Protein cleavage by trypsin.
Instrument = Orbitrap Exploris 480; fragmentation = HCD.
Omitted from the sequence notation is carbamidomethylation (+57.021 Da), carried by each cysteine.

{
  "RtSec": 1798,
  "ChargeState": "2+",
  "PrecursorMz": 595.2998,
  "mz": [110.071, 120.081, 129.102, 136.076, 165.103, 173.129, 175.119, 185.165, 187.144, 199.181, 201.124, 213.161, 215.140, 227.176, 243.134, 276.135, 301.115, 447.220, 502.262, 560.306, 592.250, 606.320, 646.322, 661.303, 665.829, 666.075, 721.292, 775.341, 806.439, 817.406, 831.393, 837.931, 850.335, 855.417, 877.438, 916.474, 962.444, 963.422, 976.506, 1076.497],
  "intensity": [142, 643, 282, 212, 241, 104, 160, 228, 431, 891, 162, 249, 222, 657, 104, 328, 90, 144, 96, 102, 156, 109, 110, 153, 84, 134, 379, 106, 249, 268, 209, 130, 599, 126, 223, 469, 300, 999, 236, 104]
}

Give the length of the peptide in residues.
The peptide is 9 residues long.

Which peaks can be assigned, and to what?
175.119 y1 +R, 592.250 y4 +CEQ, 721.292 y5 +E, 850.335 y6 +E, 963.422 y7 +L, 1076.497 y8 +L, 227.176 b2 +LL, 199.181 a2

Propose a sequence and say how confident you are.
LLLEECEQR
Probability correct: 99%

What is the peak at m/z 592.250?
Ion y4 is the peak at m/z 592.250: the last 4 residues (CEQR), charge 1+.